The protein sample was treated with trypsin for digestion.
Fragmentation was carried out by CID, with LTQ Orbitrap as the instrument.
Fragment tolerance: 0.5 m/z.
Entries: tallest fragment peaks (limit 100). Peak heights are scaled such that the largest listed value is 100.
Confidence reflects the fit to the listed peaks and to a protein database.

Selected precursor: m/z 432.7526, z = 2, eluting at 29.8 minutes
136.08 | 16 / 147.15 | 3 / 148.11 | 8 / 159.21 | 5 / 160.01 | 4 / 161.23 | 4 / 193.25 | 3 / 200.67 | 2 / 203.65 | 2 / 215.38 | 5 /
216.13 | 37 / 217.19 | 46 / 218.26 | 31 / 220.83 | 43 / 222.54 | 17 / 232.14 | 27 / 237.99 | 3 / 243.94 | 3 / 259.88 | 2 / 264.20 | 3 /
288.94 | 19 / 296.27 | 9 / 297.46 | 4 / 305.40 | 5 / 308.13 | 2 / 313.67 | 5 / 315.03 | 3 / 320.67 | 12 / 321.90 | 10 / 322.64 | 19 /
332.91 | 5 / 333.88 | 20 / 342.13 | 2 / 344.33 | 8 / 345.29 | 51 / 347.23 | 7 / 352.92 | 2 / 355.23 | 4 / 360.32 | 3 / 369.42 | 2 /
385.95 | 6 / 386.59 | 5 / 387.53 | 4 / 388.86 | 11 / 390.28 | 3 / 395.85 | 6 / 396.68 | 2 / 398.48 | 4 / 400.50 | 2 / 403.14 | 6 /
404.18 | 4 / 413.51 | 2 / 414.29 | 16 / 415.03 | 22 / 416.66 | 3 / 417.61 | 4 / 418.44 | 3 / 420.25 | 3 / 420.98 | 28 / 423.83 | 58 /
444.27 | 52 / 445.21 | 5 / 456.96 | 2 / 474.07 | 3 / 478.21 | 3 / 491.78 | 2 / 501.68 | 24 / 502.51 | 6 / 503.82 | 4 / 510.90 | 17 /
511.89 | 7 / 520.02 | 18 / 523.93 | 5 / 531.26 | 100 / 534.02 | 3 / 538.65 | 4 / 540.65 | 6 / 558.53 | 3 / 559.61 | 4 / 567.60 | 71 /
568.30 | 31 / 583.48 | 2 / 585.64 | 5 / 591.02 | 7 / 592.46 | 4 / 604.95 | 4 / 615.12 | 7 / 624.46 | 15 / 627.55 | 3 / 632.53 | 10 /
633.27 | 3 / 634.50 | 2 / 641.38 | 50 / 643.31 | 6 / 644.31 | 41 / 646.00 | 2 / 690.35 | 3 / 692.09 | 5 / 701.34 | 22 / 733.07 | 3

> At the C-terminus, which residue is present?
Arginine, symbol R.

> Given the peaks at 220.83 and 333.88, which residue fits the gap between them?
The distance between the peaks is 113.05, which fits the residue mass of leucine or isoleucine (L/I), 113.08.

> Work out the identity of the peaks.
232.14 -> y2 +GR; 345.29 -> y3 +L; 444.27 -> y4 +V; 222.54 -> y4++; 531.26 -> y5 +S; 644.31 -> y6 +L; 322.64 -> y6++; 701.34 -> y7 +G; 220.83 -> b2 +YG; 333.88 -> b3 +L; 420.98 -> b4 +S; 520.02 -> b5 +V; 633.27 -> b6 +L; 690.35 -> b7 +G; 403.14 -> b4-H2O; 423.83 -> parent-H2O++; 445.21 -> y4 isotope

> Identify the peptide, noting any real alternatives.
YGLSVLGR - 99%

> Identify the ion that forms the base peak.
The ion y5 gives the peak at m/z 531.26; it corresponds to the last 5 residues (SVLGR), charge 1+.

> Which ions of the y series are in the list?
y2, y3, y4, y5, y6 and y7.

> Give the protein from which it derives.
Selenide, water dikinase (selD, A0A2T5IB92), residues 145 to 152.